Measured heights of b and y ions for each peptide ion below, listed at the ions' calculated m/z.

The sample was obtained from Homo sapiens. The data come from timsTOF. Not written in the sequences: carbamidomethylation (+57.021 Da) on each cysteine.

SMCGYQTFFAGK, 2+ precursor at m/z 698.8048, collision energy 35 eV
204.134 90 y2
219.080 121 b2
275.171 331 y3
379.110 79 b3
422.240 477 y4
436.132 148 b4
569.308 593 y5
599.195 270 b5
670.356 526 y6
727.254 266 b6
798.414 999 y7
828.302 187 b7
961.478 718 y8
975.370 100 b8
1018.499 246 y9
1122.438 191 b9
1178.530 189 y10

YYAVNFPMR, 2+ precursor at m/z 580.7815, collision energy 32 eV
306.159 34 y2
327.134 458 b2
398.171 223 b3
403.212 209 y3
550.281 157 y4
664.324 451 y5
763.392 356 y6
834.429 999 y7
997.492 61 y8

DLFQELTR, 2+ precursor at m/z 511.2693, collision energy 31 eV
229.118 87 b2
276.167 82 y2
376.187 111 b3
389.251 104 y3
518.293 511 y4
646.352 796 y5
793.420 999 y6

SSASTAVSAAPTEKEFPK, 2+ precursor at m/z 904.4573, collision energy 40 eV
505.225 999 b6
604.294 548 b7
762.363 477 b9
833.400 345 b10
930.453 681 b11
975.515 628 y8
1046.552 787 y9
1117.589 539 y10
1204.621 548 y11
1303.689 380 y12
1475.774 601 y14

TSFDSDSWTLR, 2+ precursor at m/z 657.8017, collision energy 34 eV
288.203 361 y2
336.155 151 b3
389.251 299 y3
451.182 231 b4
538.214 180 b5
575.330 105 y4
662.362 844 y5
740.273 177 b7
777.389 202 y6
864.421 764 y7
926.353 317 b8
979.448 999 y8
1126.516 794 y9
1140.484 368 b10
1213.548 325 y10

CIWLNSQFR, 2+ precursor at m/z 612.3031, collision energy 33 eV
322.187 787 y2
460.201 716 b3
537.278 742 y4
573.285 477 b4
651.321 477 y5
764.405 813 y6
950.484 999 y7

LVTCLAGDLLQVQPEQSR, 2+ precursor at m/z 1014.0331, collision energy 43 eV
262.151 604 y2
616.305 789 y5
658.359 243 b6
715.381 260 b7
744.363 688 y6
830.408 453 b8
843.432 806 y7
943.492 344 b9
971.490 999 y8
1084.575 579 y9
1184.634 403 b11
1283.703 562 b12
1312.686 806 y11
1369.707 369 y12
1411.761 411 b13
1440.744 537 y13

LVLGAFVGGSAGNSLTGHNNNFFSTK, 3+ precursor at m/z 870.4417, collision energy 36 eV
213.160 437 b2
326.244 576 b3
335.193 536 y3
383.265 635 b4
454.302 338 b5
601.371 999 b6
690.339 396 y12^2
700.439 544 b7
757.461 279 b8
790.876 490 y14^2
814.482 257 b9
819.387 490 y15^2
854.906 194 y16^2
898.422 419 y17^2
926.932 216 y18^2
955.443 706 y19^2
972.551 270 b11
1004.977 580 y20^2
1078.511 288 y21^2
1108.517 211 y9
1114.030 405 y22^2
1142.541 333 y23^2
1165.538 292 y10
1181.582 387 b24^2
1199.083 414 y24^2
1343.732 261 b15
1379.670 266 y12

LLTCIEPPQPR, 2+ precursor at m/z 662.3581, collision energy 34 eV
227.175 161 b2
272.172 356 y2
328.223 277 b3
488.254 198 b4
497.283 147 y4
594.336 999 y5
601.338 287 b5
723.378 359 y6
730.380 144 b6
827.433 294 b7
836.462 205 y7
996.493 380 y8
1097.541 198 y9
1210.625 236 y10

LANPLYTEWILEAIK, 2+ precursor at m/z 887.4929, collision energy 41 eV
299.171 647 b3
460.277 999 y4
509.308 257 b5
573.361 923 y5
672.372 856 b6
686.445 333 y6
773.419 818 b7
872.524 856 y7
1001.567 828 y8
1102.614 552 y9
1265.678 419 y10
1378.762 400 y11
1475.814 571 y12
1660.895 371 y14

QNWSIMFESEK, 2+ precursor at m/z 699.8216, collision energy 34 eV
243.109 879 b2
363.187 879 y3
429.188 999 b3
492.230 373 y4
516.220 306 b4
629.304 253 b5
639.298 586 y5
770.339 653 y6
883.423 793 y7
970.455 306 y8
1123.488 260 b9
1156.534 346 y9
1270.577 306 y10